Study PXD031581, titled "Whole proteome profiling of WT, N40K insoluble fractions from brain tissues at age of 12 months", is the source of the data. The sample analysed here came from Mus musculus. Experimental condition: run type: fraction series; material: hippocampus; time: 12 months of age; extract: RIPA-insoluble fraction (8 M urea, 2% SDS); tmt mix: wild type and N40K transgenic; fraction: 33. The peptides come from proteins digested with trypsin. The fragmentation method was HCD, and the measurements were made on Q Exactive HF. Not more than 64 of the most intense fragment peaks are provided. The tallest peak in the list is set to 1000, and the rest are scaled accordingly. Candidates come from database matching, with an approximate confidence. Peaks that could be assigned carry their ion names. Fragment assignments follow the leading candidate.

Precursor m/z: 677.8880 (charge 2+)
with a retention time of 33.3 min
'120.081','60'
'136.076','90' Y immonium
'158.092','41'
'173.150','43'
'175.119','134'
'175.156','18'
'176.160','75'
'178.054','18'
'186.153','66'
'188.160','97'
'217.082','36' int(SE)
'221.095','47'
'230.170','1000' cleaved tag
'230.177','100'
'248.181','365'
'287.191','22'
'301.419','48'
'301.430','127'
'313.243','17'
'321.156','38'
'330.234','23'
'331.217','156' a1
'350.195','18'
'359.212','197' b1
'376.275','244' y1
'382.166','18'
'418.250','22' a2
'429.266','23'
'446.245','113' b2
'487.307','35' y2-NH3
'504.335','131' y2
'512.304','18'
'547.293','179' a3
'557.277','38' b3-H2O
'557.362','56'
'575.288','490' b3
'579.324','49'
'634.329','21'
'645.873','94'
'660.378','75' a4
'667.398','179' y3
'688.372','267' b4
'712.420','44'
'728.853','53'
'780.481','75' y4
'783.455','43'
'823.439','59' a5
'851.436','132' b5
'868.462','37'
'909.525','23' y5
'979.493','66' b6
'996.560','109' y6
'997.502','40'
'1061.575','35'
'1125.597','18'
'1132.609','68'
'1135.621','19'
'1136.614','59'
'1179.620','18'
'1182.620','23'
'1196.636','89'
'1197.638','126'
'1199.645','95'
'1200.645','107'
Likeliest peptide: [+229.1629]-ESELYQK[+229.1629]
Est. probability: 99%
Mods: a TMT 6/10/11-plex tag on the N-terminus and a TMT 6/10/11-plex tag on K7; Formula: C55[13C]8H101N11[15N]2O19; Precursor error: +5.1 ppm; Share of listed intensity explained: 60%; Bonds covered: 6 of 6; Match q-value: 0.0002; Protein match: DNA polymerase delta catalytic subunit (Pold1, P52431); Residues: 1031-1037; Species: Mus musculus